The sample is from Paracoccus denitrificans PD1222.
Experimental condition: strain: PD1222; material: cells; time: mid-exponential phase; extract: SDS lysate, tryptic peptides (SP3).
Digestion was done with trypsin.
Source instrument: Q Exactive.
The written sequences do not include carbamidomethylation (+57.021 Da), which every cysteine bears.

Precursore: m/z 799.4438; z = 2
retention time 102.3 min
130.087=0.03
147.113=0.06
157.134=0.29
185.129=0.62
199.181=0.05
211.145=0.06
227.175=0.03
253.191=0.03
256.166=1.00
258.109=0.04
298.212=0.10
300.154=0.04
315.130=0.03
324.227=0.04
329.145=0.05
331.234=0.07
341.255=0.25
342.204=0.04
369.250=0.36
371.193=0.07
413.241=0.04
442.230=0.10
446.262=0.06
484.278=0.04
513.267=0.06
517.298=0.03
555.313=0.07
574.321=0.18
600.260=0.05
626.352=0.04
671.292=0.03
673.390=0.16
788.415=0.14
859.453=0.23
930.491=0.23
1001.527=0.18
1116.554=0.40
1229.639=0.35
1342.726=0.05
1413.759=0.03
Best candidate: ALAIIDAAADVGADAIK (0.99)
Matched intensity: 91%; Cleavages seen: 14 of 16; From protein: N-acetylneuraminate synthase (Pden_3556, A1B7Y2); Precursor neutral mass: 1596.873 Da
Matched peaks:
ion	m/z
y(1)-17	130.087
y(1)	147.113
a(2)	157.134
b(2)	185.129
internal-II-28	199.181
internal-II	227.175
b(3)	256.166
internal-DAA	258.109
internal-LAI	298.212
internal-IDA	300.154
internal-GADA	315.130
internal-DAAA	329.145
y(3)	331.234
a(4)	341.255
internal-IID	342.204
b(4)	369.250
internal-IDAA	371.193
internal-AIID	413.241
y(4)	446.262
y(5)	517.298
y(6)	574.321
y(7)	673.390
y(8)	788.415
y(9)	859.453
y(10)	930.491
y(11)	1001.527
y(12)	1116.554
y(13)	1229.639
y(14)	1342.726
y(15)	1413.759